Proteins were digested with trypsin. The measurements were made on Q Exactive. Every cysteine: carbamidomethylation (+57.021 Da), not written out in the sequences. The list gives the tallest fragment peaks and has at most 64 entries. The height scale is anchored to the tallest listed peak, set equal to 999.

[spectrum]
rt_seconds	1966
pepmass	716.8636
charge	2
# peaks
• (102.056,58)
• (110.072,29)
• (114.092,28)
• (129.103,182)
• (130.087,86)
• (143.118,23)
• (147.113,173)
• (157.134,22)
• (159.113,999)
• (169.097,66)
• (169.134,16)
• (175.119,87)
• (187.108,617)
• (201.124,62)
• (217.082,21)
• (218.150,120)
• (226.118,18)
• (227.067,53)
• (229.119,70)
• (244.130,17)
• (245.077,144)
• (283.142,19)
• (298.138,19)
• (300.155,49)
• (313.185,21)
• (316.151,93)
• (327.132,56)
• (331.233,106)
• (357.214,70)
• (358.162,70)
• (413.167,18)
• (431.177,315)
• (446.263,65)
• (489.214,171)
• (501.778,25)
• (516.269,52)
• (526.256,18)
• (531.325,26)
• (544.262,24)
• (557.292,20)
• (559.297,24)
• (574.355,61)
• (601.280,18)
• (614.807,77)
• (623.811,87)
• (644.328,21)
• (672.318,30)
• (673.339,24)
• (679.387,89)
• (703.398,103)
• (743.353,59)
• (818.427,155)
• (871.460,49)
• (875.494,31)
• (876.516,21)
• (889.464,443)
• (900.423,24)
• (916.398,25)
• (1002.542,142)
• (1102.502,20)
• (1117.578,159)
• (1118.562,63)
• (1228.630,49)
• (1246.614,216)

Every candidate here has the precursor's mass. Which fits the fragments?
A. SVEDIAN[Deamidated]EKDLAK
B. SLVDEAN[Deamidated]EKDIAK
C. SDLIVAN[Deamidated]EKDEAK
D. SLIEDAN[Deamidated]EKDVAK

SVEDIAN[Deamidated]EKDLAK, candidate A. For the b and y ions, the match counts are 20 for A, 12 for B, 6 for C and 4 for D.

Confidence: 99%
Fragment matches:
147.11	y1
218.15	y2
331.23	y3
446.26	y4
574.36	y5
703.40	y6
818.43	y7
889.46	y8
1002.54	y9
501.78	y9++
1117.58	y10
559.30	y10++
1246.61	y11
623.81	y11++
673.34	y12++
187.11	b2
316.15	b3
431.18	b4
544.26	b5
1102.50	b10
129.10	y1-H2O
130.09	y1-NH3
201.12	y2-NH3
871.46	y8-H2O
614.81	y11-H2O++
169.10	b2-H2O
298.14	b3-H2O
413.17	b4-H2O
526.26	b5-H2O
159.11	a2
516.27	a5
217.08	internal ED-CO
227.07	internal ED-H2O
229.12	internal VE
244.13	internal KD
245.08	internal ED
300.16	internal DIA
357.21	internal KDL
358.16	internal EDI
102.06	immonium E